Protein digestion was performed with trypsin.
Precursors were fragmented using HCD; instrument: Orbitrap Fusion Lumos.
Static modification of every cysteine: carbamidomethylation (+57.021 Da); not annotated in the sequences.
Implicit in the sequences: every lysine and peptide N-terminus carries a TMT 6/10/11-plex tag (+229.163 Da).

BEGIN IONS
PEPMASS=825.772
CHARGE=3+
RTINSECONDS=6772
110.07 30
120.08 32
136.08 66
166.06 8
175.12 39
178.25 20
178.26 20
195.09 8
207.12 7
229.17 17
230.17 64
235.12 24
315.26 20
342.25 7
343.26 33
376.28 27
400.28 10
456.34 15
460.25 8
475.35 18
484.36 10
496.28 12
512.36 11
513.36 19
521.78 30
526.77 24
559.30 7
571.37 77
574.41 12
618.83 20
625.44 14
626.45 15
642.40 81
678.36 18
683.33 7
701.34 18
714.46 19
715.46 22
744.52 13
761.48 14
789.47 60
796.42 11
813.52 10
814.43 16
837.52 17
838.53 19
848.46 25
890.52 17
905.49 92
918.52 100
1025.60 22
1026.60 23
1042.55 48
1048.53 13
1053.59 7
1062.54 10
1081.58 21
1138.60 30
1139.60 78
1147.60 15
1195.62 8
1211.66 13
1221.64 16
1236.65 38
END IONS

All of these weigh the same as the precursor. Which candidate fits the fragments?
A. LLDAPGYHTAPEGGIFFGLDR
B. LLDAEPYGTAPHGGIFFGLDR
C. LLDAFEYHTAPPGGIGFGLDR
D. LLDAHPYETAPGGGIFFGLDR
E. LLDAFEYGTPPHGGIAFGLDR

Answer: E (LLDAFEYGTPPHGGIAFGLDR). Counting the matched b and y ions gives 6 for A, 6 for B, 9 for C, 6 for D and 19 for E.

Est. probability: 0.99
Annotation: 110.07 is imm H; 120.08 is imm F; 136.08 is imm Y; 175.12 is y1; 195.09 is internal HG; 207.12 is internal PH-CO; 230.17 is cleaved tag; 235.12 is internal PH; 315.26 is a1; 343.26 is b1; 456.34 is b2; 460.25 is y4; 521.78 is y10²⁺; 559.30 is internal PPHGGI; 571.37 is b3; 618.83 is y12²⁺; 642.40 is b4; 678.36 is y6; 761.48 is a5; 789.47 is b5; 814.43 is b13²⁺; 848.46 is y8; 890.52 is a6; 905.49 is y9; 918.52 is b6; 1042.55 is y10; 1053.59 is a7; 1081.58 is b7; 1138.60 is b8; 1139.60 is y11; 1221.64 is b9-H2O; 1236.65 is y12